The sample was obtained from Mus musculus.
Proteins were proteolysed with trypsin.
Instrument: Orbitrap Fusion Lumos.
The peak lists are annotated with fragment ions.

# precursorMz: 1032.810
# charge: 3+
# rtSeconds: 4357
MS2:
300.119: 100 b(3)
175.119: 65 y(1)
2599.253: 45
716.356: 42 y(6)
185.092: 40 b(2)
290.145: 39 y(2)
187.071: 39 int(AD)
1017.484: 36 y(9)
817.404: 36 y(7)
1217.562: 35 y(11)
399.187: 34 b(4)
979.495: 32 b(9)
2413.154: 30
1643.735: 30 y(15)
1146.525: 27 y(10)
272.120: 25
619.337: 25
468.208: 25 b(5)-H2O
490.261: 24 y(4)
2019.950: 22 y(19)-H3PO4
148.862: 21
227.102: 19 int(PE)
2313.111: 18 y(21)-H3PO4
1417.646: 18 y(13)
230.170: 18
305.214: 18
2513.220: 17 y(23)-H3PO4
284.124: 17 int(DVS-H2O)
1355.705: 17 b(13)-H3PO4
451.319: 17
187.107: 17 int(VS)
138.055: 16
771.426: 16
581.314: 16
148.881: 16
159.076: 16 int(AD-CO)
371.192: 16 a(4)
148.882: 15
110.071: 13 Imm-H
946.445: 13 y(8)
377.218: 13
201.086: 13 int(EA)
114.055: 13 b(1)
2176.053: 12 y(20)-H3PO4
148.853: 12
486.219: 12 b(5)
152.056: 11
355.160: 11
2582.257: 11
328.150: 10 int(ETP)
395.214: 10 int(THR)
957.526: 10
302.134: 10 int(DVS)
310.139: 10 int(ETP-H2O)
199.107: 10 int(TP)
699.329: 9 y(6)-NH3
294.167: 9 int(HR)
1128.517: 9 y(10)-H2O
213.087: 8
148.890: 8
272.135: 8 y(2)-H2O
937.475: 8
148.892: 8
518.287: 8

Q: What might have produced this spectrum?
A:
- [Acetyl]-AADVSVTHRPPLS[Phospho]PEAEAEAETPETVDR, probability 99%

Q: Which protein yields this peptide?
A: Ribonucleoprotein PTB-binding 1 (Raver1, Q9CW46), residues 2 to 29.

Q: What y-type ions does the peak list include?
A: y1, y2, y4, y6, y7, y8, y9, y10, y11, y13 and y15.

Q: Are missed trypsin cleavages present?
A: None present.

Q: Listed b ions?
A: b1, b2, b3, b4, b5 and b9.